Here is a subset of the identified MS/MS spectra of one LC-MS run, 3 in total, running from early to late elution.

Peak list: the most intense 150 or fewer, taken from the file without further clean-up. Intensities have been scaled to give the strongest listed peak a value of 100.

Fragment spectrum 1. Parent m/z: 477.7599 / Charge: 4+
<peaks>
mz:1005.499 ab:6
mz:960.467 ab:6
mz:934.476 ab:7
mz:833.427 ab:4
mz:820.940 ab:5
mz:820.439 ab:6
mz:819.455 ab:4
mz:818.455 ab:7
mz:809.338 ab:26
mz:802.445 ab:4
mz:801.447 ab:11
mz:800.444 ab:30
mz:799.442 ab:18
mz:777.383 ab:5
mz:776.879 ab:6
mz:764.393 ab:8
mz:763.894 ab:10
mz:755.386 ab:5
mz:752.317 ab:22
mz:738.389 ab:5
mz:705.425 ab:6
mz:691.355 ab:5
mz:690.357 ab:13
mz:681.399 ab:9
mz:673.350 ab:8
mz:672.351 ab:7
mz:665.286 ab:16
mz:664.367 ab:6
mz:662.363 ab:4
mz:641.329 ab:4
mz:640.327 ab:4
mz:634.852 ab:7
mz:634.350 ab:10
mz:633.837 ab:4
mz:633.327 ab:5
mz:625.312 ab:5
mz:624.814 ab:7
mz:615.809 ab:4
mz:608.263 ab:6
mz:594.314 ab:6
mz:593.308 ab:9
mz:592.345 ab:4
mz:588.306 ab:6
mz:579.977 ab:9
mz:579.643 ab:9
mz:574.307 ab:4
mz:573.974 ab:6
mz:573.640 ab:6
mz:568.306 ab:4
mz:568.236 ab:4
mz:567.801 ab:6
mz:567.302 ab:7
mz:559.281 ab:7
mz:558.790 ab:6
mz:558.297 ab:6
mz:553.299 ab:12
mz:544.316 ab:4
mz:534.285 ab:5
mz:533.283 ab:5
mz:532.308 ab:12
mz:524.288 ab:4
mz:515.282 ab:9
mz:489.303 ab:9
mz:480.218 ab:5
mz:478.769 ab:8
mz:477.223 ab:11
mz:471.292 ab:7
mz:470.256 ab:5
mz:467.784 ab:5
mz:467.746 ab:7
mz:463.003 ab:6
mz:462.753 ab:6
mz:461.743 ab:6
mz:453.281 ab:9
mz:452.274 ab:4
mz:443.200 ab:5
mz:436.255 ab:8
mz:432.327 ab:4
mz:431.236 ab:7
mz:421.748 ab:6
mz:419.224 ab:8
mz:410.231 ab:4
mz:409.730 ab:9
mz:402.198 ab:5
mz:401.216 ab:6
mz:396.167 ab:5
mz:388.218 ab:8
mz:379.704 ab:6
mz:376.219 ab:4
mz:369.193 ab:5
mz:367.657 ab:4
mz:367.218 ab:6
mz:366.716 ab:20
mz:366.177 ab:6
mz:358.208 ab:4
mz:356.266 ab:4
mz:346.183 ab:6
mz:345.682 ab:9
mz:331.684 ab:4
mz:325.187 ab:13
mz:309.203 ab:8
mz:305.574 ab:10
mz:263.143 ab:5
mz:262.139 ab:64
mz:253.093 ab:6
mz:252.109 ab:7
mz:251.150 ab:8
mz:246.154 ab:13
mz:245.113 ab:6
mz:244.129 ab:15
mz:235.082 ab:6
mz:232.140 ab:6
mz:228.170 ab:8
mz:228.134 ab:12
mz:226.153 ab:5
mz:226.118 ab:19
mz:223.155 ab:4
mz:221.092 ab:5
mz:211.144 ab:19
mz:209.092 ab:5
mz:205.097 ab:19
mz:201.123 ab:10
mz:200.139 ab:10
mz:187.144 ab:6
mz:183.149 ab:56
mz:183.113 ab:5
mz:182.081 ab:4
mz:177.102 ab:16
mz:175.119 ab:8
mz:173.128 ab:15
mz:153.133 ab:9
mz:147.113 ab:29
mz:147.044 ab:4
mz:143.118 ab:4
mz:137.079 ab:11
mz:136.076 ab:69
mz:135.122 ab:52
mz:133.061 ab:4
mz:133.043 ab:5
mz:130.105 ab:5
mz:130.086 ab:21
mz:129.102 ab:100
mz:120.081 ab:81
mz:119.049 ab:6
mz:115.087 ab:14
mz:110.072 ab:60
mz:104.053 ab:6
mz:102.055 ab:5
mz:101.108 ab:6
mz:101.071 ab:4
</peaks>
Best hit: KPLNIDHLSDDKLR[+0.9840]DK (0.90)
PTMs: citrullination on R14
Elemental formula: C82H138N24O28
Calculated mass: 1907.0112 Da
Precursor error: -0.4 ppm
Cleavages seen: 10 of 15
Protein match: Troponin T, fast skeletal muscle (Tnnt3, Q9QZ47)
Order not fixed by the main ion series: K1-P2, L3-N4, I5-D6, L8-D10
Fragment assignments: 101.11 is a1 | 110.07 is imm H | 129.10 is y1-H2O | 130.09 is y1-NH3 | 130.11 is y1-H2O isotope | 147.11 is y1 | 226.15 is b2 | 244.13 is y2-H2O | 245.11 is y2-NH3 | 262.14 is y2 | 263.14 is y2 isotope | 325.19 is internal-PLN | 366.18 is internal-IDH | 379.70 is y6-NH3 2+ | 388.22 is y6 2+ | 401.22 is y3-H2O | 402.20 is y3-NH3 | 409.73 is b7 2+ | 410.23 is b7 2+ isotope | 419.22 is y3 | 436.26 is b4-NH3 | 453.28 is b4 | 480.22 is internal-NIDH | 515.28 is y4-NH3 | 532.31 is y4 | 553.30 is internal-PLNID | 558.30 is b10-H2O 2+ | 558.79 is b10-NH3 2+ | 567.30 is b10 2+ | 567.80 is b10 2+ isotope | 568.31 is b10 2+ 2nd isotope | 615.81 is b11-H2O 2+ | 624.81 is b11 2+ | 625.31 is b11 2+ isotope | 664.37 is b6-NH3 | 681.40 is b6 | 690.36 is internal-PLNIDH | 691.36 is internal-PLNIDH isotope | 776.88 is y13-NH3 2+ | 777.38 is y13-NH3 2+ isotope | 800.44 is b7-H2O | 801.45 is b7-H2O isotope | 802.45 is b7-H2O 2nd isotope | 818.46 is b7 | 819.46 is b7 isotope | 833.43 is y14-NH3 2+ | 960.47 is y8-NH3

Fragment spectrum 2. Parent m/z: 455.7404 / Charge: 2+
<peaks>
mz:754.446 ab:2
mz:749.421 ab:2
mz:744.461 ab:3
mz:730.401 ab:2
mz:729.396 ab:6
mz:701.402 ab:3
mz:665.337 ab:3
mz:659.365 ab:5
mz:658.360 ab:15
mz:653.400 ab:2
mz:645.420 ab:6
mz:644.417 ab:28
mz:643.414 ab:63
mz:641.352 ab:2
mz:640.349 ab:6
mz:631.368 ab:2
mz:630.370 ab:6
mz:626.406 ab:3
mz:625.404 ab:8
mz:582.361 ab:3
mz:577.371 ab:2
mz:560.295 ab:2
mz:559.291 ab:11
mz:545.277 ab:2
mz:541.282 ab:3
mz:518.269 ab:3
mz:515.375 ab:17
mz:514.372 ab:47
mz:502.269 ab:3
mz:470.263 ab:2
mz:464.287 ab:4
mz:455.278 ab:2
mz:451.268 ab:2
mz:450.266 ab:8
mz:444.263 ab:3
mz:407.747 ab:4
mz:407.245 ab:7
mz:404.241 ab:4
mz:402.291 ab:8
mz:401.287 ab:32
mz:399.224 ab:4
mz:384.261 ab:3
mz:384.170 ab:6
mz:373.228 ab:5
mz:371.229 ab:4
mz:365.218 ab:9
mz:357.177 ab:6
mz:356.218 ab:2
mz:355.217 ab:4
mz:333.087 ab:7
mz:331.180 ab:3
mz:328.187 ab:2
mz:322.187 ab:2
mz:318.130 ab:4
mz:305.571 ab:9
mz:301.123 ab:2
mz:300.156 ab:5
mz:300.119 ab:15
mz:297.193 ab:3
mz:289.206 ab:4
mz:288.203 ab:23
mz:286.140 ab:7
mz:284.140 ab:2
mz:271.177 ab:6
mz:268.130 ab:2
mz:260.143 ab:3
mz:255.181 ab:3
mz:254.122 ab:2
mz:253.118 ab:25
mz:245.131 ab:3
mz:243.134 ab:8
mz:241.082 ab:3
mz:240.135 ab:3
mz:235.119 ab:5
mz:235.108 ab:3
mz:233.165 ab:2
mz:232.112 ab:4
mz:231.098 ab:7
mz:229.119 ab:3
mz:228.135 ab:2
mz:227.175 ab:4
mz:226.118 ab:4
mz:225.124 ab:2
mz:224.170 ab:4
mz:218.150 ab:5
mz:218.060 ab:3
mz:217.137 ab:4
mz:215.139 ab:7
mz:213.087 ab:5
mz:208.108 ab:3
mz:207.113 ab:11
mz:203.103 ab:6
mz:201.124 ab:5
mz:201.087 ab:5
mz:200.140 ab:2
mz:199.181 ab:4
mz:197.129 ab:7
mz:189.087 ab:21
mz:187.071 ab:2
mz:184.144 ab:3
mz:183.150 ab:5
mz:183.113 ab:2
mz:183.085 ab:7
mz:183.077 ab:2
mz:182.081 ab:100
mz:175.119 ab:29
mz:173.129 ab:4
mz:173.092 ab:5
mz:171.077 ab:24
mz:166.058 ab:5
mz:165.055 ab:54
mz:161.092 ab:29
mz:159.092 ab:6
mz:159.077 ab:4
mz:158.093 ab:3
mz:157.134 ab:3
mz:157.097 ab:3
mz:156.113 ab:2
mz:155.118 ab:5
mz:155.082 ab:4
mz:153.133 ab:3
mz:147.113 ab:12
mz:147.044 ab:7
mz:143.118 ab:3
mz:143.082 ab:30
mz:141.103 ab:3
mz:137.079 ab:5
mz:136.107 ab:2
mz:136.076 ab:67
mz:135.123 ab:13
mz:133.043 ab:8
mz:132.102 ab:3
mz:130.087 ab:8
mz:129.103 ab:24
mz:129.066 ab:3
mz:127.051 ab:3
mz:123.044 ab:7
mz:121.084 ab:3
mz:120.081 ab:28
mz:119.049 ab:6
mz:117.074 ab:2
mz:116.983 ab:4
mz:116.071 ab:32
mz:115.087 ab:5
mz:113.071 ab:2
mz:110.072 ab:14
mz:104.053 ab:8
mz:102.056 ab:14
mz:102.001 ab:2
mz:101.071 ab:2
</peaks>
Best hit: KMIEGVAY (0.99)
PTMs: none
Elemental formula: C41H67N9O12S
Calculated mass: 909.4630 Da
Precursor error: +3.6 ppm
Cleavages seen: 6 of 7
Protein match: Myosin-binding protein C, slow-type (Mybpc1, A0A571BEN1)
Order not fixed by the main ion series: K1-M2
Fragment assignments: 102.06 is imm E | 104.05 is imm M | 136.08 is imm Y | 137.08 is imm Y isotope | 182.08 is y1 | 183.09 is y1 isotope | 228.14 is internal-GVA | 235.11 is y2-H2O | 253.12 is y2 | 254.12 is y2 isotope | 260.14 is b2 | 268.13 is internal-EGV-H2O | 286.14 is internal-EGV | 300.16 is internal-IEG | 355.22 is b3-H2O | 357.18 is internal-EGVA | 373.23 is b3 | 399.22 is internal-IEGV | 502.27 is b4 | 541.28 is b5-H2O | 559.29 is b5 | 560.30 is b5 isotope | 640.35 is b6-H2O | 641.35 is b6-H2O isotope | 658.36 is b6 | 659.37 is b6 isotope | 701.40 is a7 | 729.40 is b7 | 730.40 is b7 isotope

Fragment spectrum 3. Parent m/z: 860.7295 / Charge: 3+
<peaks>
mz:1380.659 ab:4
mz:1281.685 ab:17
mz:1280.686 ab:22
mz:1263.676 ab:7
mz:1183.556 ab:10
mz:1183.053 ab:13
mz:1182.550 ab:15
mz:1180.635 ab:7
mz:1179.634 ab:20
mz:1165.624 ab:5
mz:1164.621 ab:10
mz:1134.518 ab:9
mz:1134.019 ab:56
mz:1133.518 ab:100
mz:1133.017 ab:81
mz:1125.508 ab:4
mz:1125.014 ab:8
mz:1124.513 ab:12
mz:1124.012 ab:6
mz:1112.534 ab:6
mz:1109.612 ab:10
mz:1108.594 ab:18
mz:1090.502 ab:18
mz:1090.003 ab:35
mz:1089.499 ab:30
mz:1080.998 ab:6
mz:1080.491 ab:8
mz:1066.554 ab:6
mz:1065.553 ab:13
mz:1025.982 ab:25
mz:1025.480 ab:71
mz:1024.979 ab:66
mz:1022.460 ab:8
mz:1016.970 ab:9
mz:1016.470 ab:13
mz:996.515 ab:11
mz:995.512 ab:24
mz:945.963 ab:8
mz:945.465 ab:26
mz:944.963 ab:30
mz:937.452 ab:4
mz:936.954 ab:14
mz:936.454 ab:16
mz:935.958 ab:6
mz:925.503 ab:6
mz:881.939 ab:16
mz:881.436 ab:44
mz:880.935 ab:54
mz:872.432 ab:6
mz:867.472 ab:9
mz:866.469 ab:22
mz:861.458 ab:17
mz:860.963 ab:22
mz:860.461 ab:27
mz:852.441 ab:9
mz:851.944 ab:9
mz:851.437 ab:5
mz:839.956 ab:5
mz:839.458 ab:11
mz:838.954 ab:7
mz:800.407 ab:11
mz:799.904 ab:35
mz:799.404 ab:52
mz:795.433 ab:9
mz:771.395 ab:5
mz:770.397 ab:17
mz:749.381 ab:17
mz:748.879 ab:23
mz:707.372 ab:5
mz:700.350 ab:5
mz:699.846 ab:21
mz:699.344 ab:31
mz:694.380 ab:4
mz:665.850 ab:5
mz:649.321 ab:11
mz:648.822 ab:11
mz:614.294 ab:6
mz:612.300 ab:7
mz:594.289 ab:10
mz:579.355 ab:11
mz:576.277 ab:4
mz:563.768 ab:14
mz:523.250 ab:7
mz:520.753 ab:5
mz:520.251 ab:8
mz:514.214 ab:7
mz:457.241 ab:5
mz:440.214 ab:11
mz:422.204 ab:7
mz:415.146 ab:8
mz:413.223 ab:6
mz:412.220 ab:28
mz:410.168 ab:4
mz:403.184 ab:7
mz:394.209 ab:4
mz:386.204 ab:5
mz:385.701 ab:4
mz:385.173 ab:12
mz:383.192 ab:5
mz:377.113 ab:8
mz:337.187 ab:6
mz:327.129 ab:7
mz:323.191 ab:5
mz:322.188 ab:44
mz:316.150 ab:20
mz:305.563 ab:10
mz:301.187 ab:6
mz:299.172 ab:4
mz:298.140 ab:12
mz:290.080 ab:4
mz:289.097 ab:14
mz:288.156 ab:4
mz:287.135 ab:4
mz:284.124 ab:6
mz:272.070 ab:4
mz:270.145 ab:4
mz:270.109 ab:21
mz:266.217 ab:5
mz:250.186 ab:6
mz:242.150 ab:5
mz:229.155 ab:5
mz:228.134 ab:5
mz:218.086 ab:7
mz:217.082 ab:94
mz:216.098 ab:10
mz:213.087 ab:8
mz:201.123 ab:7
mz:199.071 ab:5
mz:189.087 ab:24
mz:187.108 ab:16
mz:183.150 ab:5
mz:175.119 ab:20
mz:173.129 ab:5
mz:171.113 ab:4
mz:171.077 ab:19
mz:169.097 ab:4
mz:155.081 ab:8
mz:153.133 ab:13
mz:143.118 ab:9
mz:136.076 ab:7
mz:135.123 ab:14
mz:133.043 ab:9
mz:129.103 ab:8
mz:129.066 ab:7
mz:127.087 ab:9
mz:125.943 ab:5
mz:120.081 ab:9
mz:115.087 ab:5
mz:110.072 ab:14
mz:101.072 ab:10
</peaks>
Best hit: TDVSEC[+57.0215]QYTVTGLSPGDRYEFR (0.99)
PTMs: carbamidomethylation on C6
Elemental formula: C110H166N30O40S
Calculated mass: 2579.1598 Da
Precursor error: +2.6 ppm
Cleavages seen: 16 of 21
Protein match: Titin (Ttn, A2ASS6)
Order not fixed by the main ion series: T1-D2, G12-L13, P15-D17, Y19-E20
Fragment assignments: 101.07 is imm Q | 120.08 is imm F | 127.09 is internal-PG-CO | 133.04 is imm C(cam) | 136.08 is imm Y | 143.12 is internal-GL-CO | 155.08 is internal-PG | 169.10 is internal-VS-H2O | 171.11 is internal-GL | 173.13 is internal-TV-CO | 175.12 is y1 | 187.11 is internal-VS | 189.09 is a2 | 199.07 is b2-H2O | 201.12 is internal-TV | 217.08 is b2 | 218.09 is b2 isotope | 270.11 is internal-PGD | 272.07 is internal-EC[+57.0215]-H2O | 288.16 is a3 | 289.10 is internal-C[+57.0215]Q | 290.08 is internal-EC[+57.0215] | 298.14 is b3-H2O | 316.15 is b3 | 322.19 is y2 | 323.19 is y2 isotope | 377.11 is internal-SEC[+57.0215] | 385.17 is b4-H2O | 385.70 is y5 2+ | 403.18 is b4 | 514.21 is b5-H2O | 520.25 is y8 2+ | 520.75 is y8 2+ isotope | 563.77 is y9 2+ | 614.29 is y4 | 648.82 is y11 2+ | 649.32 is y11 2+ isotope | 699.34 is y12 2+ | 699.85 is y12 2+ isotope | 700.35 is y12 2+ 2nd isotope | 748.88 is y13 2+ | 749.38 is y13 2+ isotope | 770.40 is y5 | 771.40 is y5 isotope | 799.40 is y14 2+ | 799.90 is y14 2+ isotope | 800.41 is y14 2+ 2nd isotope | 880.94 is y15 2+ | 881.44 is y15 2+ isotope | 881.94 is y15 2+ 2nd isotope | 935.96 is y16-H2O 2+ | 936.45 is y16-NH3 2+ | 936.95 is y16-NH3 2+ isotope | 937.45 is y16-NH3 2+ 2nd isotope | 944.96 is y16 2+ | 945.47 is y16 2+ isotope | 945.96 is y16 2+ 2nd isotope | 1016.47 is y17-NH3 2+ | 1016.97 is y17-NH3 2+ isotope | 1024.98 is y17 2+ | 1025.48 is y17 2+ isotope | 1025.98 is y17 2+ 2nd isotope | 1080.49 is y18-H2O 2+ | 1081.00 is y18-H2O 2+ isotope | 1089.50 is y18 2+ | 1090.00 is y18 2+ isotope | 1090.50 is y18 2+ 2nd isotope | 1124.01 is y19-H2O 2+ | 1124.51 is y19-NH3 2+ | 1125.01 is y19-NH3 2+ isotope | 1125.51 is y19-NH3 2+ 2nd isotope | 1133.02 is y19 2+ | 1133.52 is y19 2+ isotope | 1134.02 is y19 2+ 2nd isotope | 1134.52 is y19 2+ 3rd isotope | 1182.55 is y20 2+ | 1183.05 is y20 2+ isotope | 1183.56 is y20 2+ 2nd isotope | 1380.66 is y12-NH3

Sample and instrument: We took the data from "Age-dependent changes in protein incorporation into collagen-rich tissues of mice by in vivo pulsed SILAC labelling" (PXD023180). Sampled organism(s): Mus musculus. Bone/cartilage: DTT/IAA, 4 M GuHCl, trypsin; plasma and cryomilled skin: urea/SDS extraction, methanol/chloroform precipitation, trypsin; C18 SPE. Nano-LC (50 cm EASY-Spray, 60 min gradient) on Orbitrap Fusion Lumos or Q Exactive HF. Sample details: treatment: pulsed SILAC heavy lysine diet. Digestion: trypsin. The fragmentation method was HCD.